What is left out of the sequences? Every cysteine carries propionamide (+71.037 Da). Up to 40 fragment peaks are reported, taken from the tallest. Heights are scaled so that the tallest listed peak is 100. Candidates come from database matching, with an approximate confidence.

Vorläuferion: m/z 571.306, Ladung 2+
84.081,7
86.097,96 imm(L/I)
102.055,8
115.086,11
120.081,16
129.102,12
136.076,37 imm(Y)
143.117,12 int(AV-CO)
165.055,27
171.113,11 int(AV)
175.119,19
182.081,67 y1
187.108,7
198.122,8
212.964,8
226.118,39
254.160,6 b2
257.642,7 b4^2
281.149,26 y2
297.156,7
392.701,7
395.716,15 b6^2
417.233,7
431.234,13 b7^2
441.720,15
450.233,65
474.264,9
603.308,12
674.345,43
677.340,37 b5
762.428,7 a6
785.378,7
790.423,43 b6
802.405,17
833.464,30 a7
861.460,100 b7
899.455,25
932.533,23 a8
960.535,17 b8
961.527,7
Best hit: RPYPYLAVY (firm, 99%)
Formula: C57H80N12O13 | Calculated monoisotopic mass: 1140.5968 Da | Matched intensity: 59% | Precursor neutral mass: 1140.597 Da | Termini: one end was not made by the enzyme

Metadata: The sample was prepared from Bos taurus. Sample details: strain: German Holstein; material: kidney cortex and medulla; medium: total mixed ration, 15% crude protein. The digesting enzyme was trypsin. MS used: Q Exactive HF.